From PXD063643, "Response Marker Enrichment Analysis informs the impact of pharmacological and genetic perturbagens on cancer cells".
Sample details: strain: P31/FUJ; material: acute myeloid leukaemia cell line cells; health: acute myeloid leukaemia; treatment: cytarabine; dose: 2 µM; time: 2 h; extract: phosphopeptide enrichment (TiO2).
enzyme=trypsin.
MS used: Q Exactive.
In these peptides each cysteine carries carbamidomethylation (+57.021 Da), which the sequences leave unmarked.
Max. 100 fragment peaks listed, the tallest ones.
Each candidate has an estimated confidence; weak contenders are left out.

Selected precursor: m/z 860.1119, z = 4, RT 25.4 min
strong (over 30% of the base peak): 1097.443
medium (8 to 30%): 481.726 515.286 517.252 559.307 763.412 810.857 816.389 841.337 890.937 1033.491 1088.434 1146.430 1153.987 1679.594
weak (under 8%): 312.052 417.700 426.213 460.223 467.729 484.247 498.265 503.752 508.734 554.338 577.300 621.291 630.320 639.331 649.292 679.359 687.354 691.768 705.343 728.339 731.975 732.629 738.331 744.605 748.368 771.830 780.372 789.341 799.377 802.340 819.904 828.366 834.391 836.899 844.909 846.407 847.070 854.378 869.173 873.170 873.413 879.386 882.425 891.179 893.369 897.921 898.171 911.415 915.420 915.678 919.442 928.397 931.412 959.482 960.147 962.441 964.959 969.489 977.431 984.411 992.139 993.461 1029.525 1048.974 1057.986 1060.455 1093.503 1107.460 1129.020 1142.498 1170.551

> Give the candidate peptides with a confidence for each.
PHAPGVQM[Oxidation]QAIPEDAVHEDS[Phospho]GDEDGEDPDKR, probability 99%

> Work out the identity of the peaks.
515.29 y(4), 630.32 y(5), 816.39 y(7), 931.41 y(8), 1060.46 y(9), 1146.43 y(20) 2+, 460.22 b(5), 559.31 b(6), 687.35 b(7), 834.39 b(8), 417.70 b(8) 2+, 962.44 b(9), 481.73 b(9) 2+, 1033.49 b(10), 517.25 b(10) 2+, 897.92 b(17) 2+, 1088.43 b(30) 3+, 498.27 y(4)-NH3, 984.41 y(18)-H3PO4 2+, 1097.44 y(20)-H3PO4 2+, 1153.99 y(21)-H3PO4 2+, 969.49 b(10)-CH4SO, 508.73 b(10)-NH3 2+, 649.29 int PEDAVH

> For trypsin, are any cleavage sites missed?
Missed after K30; count 1.